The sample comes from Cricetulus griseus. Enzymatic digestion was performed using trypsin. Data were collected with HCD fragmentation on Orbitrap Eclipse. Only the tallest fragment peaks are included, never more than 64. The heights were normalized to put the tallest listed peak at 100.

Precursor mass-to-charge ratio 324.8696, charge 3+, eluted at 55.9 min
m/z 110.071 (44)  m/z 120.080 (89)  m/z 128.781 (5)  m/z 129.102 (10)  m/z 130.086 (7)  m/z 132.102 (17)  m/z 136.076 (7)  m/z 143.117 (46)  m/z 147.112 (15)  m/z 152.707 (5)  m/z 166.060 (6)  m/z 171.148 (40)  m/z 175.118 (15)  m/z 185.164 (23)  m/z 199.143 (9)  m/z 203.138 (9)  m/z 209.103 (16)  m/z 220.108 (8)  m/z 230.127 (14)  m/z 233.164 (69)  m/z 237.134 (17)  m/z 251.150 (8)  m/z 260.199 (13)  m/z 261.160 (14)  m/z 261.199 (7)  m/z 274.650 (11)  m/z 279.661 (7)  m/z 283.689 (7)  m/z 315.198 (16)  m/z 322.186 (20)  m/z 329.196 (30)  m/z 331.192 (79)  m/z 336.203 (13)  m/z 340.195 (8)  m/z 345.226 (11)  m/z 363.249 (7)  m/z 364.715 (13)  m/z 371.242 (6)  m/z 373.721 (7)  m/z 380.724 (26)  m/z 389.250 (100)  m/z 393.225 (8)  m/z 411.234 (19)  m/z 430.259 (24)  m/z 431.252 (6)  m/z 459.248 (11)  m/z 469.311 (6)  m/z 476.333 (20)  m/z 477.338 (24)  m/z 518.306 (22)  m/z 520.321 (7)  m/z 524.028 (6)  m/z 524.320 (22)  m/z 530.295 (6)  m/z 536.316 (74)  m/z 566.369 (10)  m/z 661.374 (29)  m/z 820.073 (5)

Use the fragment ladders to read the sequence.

From precursor m/z 324.8696 and charge 3+, the neutral mass comes to 971.587 Da.

From the C-terminus, the y series, with water plus one proton (19.018) as its origin:
y1 132.102: +113.084 = L/I
y2 203.138: +71.036 = A
y3 340.195: +137.057 = H
y4 411.234: +71.039 = A
y5 524.320: +113.086 = L/I
y6 661.374: +137.054 = H
Between the last y ion and the whole peptide (MH+): 311.22 = residues not identified by this step

Combined: (311.22 Da)HLAHAL. These steps give only the mass of each gap. Each L may be isoleucine.

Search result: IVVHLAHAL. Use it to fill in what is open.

- IVV: calculated 311.221, observed 311.22
Whole peptide: calculated 971.592 Da, measured 971.587.

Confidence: 0.99
Peaks accounted for: imm H 110.07 | y1 132.10 | a2 185.16 | y2 203.14 | y3-H2O 322.19 | y6++ 331.19 | internal-VVH 336.20 | y3 340.20 | y7++ 380.72 | y4-H2O 393.23 | y4 411.23 | y8++ 430.26 | internal-HLAH 459.25 | y5 524.32 | y6 661.37